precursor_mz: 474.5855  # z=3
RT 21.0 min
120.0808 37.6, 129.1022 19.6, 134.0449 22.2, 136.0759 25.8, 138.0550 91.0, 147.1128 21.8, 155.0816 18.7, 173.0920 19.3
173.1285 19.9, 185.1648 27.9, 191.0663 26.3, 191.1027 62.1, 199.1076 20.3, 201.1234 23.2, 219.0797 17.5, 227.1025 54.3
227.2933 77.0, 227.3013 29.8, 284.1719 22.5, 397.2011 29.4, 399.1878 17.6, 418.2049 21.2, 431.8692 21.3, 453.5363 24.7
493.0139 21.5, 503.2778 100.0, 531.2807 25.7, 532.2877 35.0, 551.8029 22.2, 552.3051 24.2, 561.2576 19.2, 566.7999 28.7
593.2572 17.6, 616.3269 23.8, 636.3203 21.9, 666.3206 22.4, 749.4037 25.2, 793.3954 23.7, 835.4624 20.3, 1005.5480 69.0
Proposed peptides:
  LVHRDIVGDPETA, probability 60%
Assignments:
y2-H2O 173.0920
a2 185.1648
y2 191.1027
y4-H2O 399.1878
b9^2 503.2778
b10^2 551.8029
b10^2 isotope 552.3051
b11^2 616.3269
b9 1005.5480

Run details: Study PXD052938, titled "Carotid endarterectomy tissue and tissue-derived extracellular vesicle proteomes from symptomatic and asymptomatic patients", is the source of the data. The sample was obtained from Homo sapiens. Digest: trypsin. Mass spectrometer Orbitrap Exploris 480, fragmentation HCD.